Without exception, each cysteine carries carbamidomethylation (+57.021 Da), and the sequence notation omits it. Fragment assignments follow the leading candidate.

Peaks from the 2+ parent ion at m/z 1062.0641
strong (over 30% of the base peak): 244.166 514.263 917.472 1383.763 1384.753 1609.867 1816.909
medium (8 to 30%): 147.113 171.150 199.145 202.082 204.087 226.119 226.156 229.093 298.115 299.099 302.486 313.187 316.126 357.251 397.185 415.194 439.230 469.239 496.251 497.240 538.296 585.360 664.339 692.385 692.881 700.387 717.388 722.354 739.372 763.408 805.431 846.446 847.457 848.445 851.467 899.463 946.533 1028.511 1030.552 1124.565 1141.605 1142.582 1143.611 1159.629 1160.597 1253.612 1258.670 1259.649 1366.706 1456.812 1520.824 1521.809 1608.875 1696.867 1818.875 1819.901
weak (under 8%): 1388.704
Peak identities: y1 147.113; y2 244.166; y3 357.251; y5 585.360; y6 700.387; y7 847.457; y8 946.533; y10 1159.629; y12 1384.753; y12++ 692.881; y14 1609.867; y14++ 805.431; y15 1696.867; b2 199.145; b3 313.187; b5 514.263; b7 739.372; y2-H2O 226.156; b5-H2O 496.251; b5-NH3 497.240; b7-NH3 722.354; b12-H2O 1258.670; b12-NH3 1259.649; a2 171.150; internal NS 202.082; internal PQ 226.119; internal NN 229.093; internal NNS-H2O 298.115; internal NNS 316.126; internal VNNS 415.194; internal PQNV 439.230; internal PQNVV 538.296; internal PQPQNV 664.339
Proposed sequence: VVNNSPQPQNVVFDVQ[Deamidated]IPK
Posterior probability: 98%
Close rivals: none found
Chemical formula: C95H151N25O30; Theoretical neutral mass: 2122.1059 Da; Precursor error: +3.7 ppm; Share of listed intensity explained: 60%; Taxon: Homo sapiens

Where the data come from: The sample was sourced from Homo sapiens. Experimental condition: material: depleted plasma; time: baseline; treatment: none (pre-treatment); clinical group: axial spondyloarthritis, non-responder. Protease used: trypsin. The mass spectrometer used for acquisition was Q Exactive HF.